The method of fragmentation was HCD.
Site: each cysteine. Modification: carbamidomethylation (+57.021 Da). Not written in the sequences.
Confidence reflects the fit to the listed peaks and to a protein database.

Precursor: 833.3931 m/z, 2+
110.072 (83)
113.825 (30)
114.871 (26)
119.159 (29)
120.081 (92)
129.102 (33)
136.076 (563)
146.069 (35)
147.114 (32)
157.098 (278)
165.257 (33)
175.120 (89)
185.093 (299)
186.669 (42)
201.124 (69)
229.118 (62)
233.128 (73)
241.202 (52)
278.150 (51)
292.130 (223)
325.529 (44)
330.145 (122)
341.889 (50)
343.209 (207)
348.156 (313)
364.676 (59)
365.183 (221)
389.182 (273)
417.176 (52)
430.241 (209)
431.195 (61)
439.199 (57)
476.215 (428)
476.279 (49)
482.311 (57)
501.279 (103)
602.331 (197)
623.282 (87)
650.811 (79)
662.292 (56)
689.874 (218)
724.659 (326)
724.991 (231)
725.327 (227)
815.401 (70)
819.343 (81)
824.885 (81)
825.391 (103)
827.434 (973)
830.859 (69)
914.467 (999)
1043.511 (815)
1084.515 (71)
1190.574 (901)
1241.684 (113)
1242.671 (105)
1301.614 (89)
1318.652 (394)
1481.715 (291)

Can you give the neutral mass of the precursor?
1664.772 Da, calculated as (m/z − 1.00728) × 2.

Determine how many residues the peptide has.
15 residues in total.

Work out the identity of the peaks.
175.120 = y1, 343.209 = y3, 430.241 = y4, 501.279 = y5, 602.331 = y6, 827.434 = y8, 914.467 = y9, 1043.511 = y10, 1190.574 = y11, 1318.652 = y12, 1481.715 = y13, 185.093 = b2, 348.156 = b3, 476.215 = b4, 623.282 = b5, 1301.614 = y12-NH3, 650.811 = y12-H2O++, 330.145 = b3-H2O, 157.098 = a2, 824.885 = precursor-NH3++, 292.130 = int YQ, 389.182 = int PYQ, 439.199 = int YQF, 120.081 = F immonium, 136.076 = Y immonium, 825.391 = precursor-NH3++ M+1

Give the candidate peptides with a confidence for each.
SPYQFESPQTASPAR
P(correct): 90%
Runners-up: -

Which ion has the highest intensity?
The identity of the m/z 914.467 peak is y9: the last 9 residues (SPQTASPAR), charge 1+.

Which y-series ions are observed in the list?
y1, y3, y4, y5, y6, y8, y9, y10, y11, y12 and y13.

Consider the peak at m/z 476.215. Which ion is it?
m/z 476.215 corresponds to b4, i.e. the first 4 residues (SPYQ), charge 1+.

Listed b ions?
b2, b3, b4 and b5.